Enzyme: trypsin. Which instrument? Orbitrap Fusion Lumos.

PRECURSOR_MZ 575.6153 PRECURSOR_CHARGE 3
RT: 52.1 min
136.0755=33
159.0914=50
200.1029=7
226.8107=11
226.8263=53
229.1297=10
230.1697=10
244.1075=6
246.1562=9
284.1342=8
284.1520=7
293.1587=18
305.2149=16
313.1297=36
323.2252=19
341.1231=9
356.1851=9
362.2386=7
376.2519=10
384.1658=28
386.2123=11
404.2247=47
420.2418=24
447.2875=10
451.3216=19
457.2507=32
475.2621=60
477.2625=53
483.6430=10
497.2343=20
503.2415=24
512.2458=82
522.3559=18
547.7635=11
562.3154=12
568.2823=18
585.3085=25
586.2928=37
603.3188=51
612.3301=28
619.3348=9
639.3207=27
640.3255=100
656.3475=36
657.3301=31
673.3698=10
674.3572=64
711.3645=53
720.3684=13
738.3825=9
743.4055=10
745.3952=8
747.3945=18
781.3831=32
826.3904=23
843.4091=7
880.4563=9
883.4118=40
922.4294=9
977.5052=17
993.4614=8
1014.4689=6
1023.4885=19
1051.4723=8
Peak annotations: none made
Possible identities: not identified
Precursor neutral mass: 1723.824 Da